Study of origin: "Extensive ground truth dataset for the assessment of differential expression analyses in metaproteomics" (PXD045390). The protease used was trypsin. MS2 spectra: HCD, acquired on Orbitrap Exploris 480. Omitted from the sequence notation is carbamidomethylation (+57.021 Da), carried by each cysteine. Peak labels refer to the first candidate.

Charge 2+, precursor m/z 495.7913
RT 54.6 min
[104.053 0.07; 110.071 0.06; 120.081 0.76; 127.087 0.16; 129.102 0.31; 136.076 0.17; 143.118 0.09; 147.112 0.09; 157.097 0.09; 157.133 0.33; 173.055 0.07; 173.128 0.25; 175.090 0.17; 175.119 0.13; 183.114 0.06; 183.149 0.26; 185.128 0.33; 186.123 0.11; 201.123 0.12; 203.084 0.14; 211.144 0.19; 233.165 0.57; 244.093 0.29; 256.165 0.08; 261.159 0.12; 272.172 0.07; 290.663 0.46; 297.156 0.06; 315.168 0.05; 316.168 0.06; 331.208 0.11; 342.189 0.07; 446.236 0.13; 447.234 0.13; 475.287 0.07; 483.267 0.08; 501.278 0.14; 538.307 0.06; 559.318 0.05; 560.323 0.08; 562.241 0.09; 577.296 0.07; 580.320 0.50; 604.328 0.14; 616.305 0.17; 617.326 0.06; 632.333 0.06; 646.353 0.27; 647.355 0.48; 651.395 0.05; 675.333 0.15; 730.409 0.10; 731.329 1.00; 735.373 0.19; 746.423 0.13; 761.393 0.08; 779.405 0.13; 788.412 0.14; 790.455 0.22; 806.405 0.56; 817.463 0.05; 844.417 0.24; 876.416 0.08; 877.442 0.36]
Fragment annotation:
173.128	a2
175.119	y1
183.114	b2-18
201.123	b2
290.663	y5^2
483.267	y4
580.320	y5
790.455	y7
Peptide: TVPLPPPNR
Probability: 95%
PTMs: none
Monoisotopic mass: 989.5658 Da
Precursor error: +2.3 ppm
Explained intensity: 15%
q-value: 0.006
Measured neutral mass: 989.568 Da
Stretches of unproven order: T1-V2, P3-L4, P6-N8
Another precursor seems to contribute: IAAMESAGIK, charge 2, m/z 495.77; its peaks: y1 147.112, b2 185.128, b3 256.165, y5 475.287, y6 604.328, y7 735.373, y8 806.405, b9 844.417, y9 877.442